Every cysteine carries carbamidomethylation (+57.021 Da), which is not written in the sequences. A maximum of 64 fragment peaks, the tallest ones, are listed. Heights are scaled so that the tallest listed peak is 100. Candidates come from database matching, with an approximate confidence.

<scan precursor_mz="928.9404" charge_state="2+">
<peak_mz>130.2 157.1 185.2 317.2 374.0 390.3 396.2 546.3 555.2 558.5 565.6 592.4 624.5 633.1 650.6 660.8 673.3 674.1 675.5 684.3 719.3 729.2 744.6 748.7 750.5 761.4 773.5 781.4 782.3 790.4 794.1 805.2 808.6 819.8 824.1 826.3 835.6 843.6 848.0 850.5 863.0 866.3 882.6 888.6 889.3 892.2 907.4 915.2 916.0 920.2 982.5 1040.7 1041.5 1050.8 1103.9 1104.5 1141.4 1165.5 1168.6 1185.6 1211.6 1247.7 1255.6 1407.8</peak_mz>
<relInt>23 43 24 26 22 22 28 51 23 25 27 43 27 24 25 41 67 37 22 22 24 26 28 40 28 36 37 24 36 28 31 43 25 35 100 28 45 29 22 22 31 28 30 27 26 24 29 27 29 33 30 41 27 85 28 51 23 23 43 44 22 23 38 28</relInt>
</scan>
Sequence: ALTSQTSGEM(ox)SGVGM(ox)QLK, probability 90%
Modifications: oxidation on M10 and oxidation on M15; Chemical formula: C74H129N21O30S2; Precursor mass error: +0.4 ppm; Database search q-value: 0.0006; Taxon: Trichodesmium erythraeum; Measured neutral mass: 1855.866 Da
Ion assignments:
* 673.3 = y6-H2O
* 835.6 = y8
* 592.4 = y5
* 157.1 = a2
* 1168.6 = y11
* 748.7 = y7
* 1255.6 = y12
* 920.2 = precursor-H2O^2
* 982.5 = y9
* 185.2 = b2
* 1247.7 = b13-H2O
* 130.2 = y1-NH3

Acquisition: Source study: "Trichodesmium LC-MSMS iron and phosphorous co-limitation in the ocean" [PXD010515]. Sample origin: Trichodesmium erythraeum IMS101. Conditions of this sample: strain: IMS101. Proteolysis: trypsin. Instrument used: Orbitrap Fusion. Fragments were measured at unit resolution, so match them within 0.5 m/z.